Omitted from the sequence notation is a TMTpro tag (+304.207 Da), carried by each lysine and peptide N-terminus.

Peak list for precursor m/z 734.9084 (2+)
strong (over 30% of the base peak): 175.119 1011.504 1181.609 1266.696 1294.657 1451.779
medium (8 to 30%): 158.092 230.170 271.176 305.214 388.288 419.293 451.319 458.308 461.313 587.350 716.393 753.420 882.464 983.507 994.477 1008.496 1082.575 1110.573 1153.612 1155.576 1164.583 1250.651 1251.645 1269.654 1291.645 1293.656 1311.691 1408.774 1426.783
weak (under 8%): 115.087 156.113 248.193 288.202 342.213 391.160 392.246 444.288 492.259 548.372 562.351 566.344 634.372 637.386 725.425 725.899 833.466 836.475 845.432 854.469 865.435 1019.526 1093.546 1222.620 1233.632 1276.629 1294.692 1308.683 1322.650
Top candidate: RYEEEVALR
Confidence: 99%
Other candidates: -
Modified residues: only the fixed ones; Chemical formula: C58[13C]7H106N16[15N]2O20; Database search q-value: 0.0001; Measured neutral mass: 1467.802 Da; Order not shown by the fragments: none
Peak identities: 175.119 = y1+; 1181.609 = b7+; 1011.504 = b5+; 1266.696 = a8+; 458.308 = y4+; 1008.496 = y8+; 1110.573 = b6+; 305.214 = whole tag; 1153.612 = a7+; 587.350 = y5+; 716.393 = y6+; 882.464 = b4+; 983.507 = a5+; 994.477 = b5-NH3+; 461.313 = b1+; 753.420 = b3+; 1082.575 = a6+; 158.092 = y1-NH3+; 1164.583 = b7-NH3+; 271.176 = y2-NH3+; 865.435 = b4-NH3+; 1294.692 = b8+; 288.202 = y2+; 854.469 = a4+; 845.432 = y7+; 1093.546 = b6-NH3+; 725.899 = precursor-H2O++; 725.425 = a3+; 342.213 = y3-NH3+

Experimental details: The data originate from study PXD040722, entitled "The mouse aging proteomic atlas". The sample comes from Mus musculus. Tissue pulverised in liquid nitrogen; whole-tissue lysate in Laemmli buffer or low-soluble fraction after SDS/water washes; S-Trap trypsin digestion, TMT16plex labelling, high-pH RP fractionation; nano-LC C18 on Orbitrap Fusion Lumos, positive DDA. Sample details: strain: C57BL/6J; genotype: wild type; mixed in run: ages 6, 15, 24 and 30 months. The peptides result from digestion with trypsin. Instrument of acquisition: Orbitrap Fusion Lumos.